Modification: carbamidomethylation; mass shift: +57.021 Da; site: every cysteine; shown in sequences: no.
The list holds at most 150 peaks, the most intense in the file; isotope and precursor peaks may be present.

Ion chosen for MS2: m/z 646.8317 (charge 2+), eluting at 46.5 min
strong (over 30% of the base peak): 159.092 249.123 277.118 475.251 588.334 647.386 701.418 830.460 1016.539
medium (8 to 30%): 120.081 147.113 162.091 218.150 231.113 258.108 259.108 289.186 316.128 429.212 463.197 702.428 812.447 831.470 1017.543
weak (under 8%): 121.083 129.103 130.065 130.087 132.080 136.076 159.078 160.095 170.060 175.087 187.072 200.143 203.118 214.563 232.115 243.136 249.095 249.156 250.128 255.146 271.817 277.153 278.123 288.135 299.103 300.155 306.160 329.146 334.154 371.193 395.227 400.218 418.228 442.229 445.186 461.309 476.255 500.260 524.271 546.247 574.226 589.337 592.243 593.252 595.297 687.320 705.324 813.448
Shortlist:
#1 [Acetyl]-SFWELIGEAAK (confidence 0.70)
Measured neutral mass: 1291.649 Da
Peaks accounted for: 147.113 [y1], 218.150 [y2], 289.186 [y3], 418.228 [y4], 475.251 [y5], 588.334 [y6], 701.418 [y7], 830.460 [y8], 1016.539 [y9], 277.118 [b2], 463.197 [b3], 592.243 [b4], 705.324 [b5], 129.103 [y1-18], 130.087 [y1-17], 400.218 [y4-18], 812.447 [y8-18], 500.260 [y9-17^2], 259.108 [b2-18], 445.186 [b3-18], 574.226 [b4-18], 687.320 [b5-18], 249.123 [a2], 187.072 [GE internal], 258.108 [GEA internal], 288.135 [WE-28 internal], 300.155 [IGE internal], 306.160 [FW-28 internal], 316.128 [WE internal], 329.146 [GEAA internal], 334.154 [FW internal], 371.193 [IGEA internal], 429.212 [WEL internal], 120.081 [imm. F], 159.092 [imm. W], 121.083 [imm. F 13C], 160.095 [imm. W 13C], 250.128 [a2 13C], 278.123 [b2 13C], 476.255 [y5 13C], 589.337 [y6 13C], 813.448 [y8-18 13C], 831.470 [y8 13C], 1017.543 [y9 13C]

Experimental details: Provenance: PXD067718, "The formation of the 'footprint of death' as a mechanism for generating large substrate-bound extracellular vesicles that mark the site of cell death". Biological source: Homo sapiens. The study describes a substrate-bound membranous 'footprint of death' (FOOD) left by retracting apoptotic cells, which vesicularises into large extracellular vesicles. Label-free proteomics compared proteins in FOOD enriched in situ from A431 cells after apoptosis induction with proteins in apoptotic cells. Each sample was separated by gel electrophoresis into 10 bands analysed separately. Sample details: strain: A431; treatment: BH3-mimetic cocktail (ABT-737 plus S63845); dose: 2.5 µM ABT-737, 0.5 µM S63845. Digestion protease: trypsin. Acquisition: HCD on Orbitrap Eclipse.